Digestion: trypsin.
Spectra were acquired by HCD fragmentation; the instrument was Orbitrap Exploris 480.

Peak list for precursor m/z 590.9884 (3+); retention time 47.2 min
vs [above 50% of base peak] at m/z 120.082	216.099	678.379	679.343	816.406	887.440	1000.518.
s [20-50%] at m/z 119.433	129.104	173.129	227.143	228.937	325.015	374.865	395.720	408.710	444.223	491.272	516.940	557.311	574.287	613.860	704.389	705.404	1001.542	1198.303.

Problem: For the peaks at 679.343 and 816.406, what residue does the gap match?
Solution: A residue mass of 137.059, that of histidine (H), matches the observed gap of 137.063.

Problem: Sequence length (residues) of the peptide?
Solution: Peptide length = 15 residues.

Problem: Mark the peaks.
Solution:
y11^2	678.379
y7	887.440
b2	216.099
y8	1000.518
y6	816.406
F immonium	120.082
y5	679.343
y9^2	557.311
y6^2	408.710
y7^2	444.223
y10^2	613.860

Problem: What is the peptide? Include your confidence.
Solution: TNTVELLLAHFEIDR
Match confidence: almost certain, 99%

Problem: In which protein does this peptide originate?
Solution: phosphoglycolate phosphatase (C3Y92_10445, A0A4V0YQV5, Solidesulfovibrio carbinolicus), residues 122 to 136.

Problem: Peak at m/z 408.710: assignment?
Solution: The m/z 408.710 peak is y6^2, meaning the last 6 residues (HFEIDR), charge 2+.